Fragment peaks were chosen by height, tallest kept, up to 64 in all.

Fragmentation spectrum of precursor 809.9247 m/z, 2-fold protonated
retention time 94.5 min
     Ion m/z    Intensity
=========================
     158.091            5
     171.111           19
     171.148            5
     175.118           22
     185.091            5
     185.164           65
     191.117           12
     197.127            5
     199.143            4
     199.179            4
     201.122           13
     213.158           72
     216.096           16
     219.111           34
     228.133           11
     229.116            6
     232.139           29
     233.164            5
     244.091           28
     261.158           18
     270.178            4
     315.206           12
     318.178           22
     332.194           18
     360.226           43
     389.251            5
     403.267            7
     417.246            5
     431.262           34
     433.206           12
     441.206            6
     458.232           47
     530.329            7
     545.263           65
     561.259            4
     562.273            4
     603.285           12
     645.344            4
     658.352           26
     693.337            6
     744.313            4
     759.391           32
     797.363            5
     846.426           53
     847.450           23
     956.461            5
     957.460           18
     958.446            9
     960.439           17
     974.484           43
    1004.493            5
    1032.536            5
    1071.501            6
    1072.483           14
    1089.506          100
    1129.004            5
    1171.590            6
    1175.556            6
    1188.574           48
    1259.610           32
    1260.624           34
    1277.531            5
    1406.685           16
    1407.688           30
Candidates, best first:
1) VLFAVDQSTISPEGR 99%
PTMs: none | Mass error: -0.9 ppm | Explained intensity: 83% | Bond coverage: 12 of 14 | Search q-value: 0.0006 | Residues the ladder does not order: V1-L2, P12-E13
Explained peaks: 158.09: y1-NH3, 171.11: int. AV, 175.12: y1, 185.09: int. SP, 185.16: a2, 191.12: int. FA-CO, 201.12: int. IS, 213.16: b2, 216.10: int. QS, 219.11: int. FA, 232.14: y2, 233.16: int. LF-CO, 244.09: int. DQ, 261.16: int. LF, 318.18: int. FAV, 332.19: int. LFA, 360.23: b3, 403.27: a4, 431.26: b4, 433.21: int. FAVD, 441.21: y4-NH3, 458.23: y4, 530.33: b5, 545.26: y5, 658.35: y6, 759.39: y7, 846.43: y8, 957.46: y9-NH3, 974.48: y9, 1071.50: y10-H2O, 1072.48: y10-NH3, 1089.51: y10, 1188.57: y11, 1259.61: y12, 1260.62: y12 iso1, 1406.69: y13

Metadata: Protease: trypsin. MS used: Q Exactive.